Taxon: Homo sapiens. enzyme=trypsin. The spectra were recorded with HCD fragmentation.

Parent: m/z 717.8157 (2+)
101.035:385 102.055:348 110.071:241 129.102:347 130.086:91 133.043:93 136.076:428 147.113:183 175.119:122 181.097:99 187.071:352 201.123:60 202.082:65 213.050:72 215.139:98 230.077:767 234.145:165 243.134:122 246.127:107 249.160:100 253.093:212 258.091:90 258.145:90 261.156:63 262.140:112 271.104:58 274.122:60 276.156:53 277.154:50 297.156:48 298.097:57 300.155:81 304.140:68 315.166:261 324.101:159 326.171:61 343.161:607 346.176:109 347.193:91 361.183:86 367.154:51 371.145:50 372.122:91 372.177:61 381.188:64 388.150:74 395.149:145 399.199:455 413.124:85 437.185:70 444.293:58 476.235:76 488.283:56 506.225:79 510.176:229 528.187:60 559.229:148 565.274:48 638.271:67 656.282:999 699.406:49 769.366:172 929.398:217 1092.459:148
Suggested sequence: [Carbamyl]-GELYC[Carbamidomethyl]LPC[Carbamidomethyl]HDK
Certainty: 99%
PTMs: carbamylation on the N-terminus, carbamidomethylation on C5 and carbamidomethylation on C8
Theoretical neutral mass: 1433.6068 Da
Error: +7.0 ppm
Explained intensity: 77%
Cleavages seen: 10 of 10
Precursor neutral mass: 1433.617 Da
Interpreted peaks: y1 = 147.113, y2 = 262.140, y3 = 399.199, y4 = 559.229, y5 = 656.282, y6 = 769.366, y7 = 929.398, y8 = 1092.459, b1 = 101.035, b2 = 230.077, b3 = 343.161, b4 = 506.225, y1-H2O = 129.102, y1-NH3 = 130.086, y3-H2O = 381.188, y5-H2O = 638.271, a2 = 202.082, a3 = 315.166, EL-CO internal = 215.139, EL internal = 243.134, C[Carbamidomethyl]L-CO internal = 246.127, LY-CO internal = 249.160, HD internal = 253.093, PC[Carbamidomethyl] internal = 258.091, C[Carbamidomethyl]L internal = 274.122, LY internal = 277.154, C[Carbamidomethyl]H internal = 298.097, YC[Carbamidomethyl] internal = 324.101, PC[Carbamidomethyl]H internal = 395.149, C[Carbamidomethyl]HD internal = 413.124, LYC[Carbamidomethyl] internal = 437.185, PC[Carbamidomethyl]HD internal = 510.176, Imm-E = 102.055, Imm-H = 110.071, Imm-C(cam) = 133.043, Imm-Y = 136.076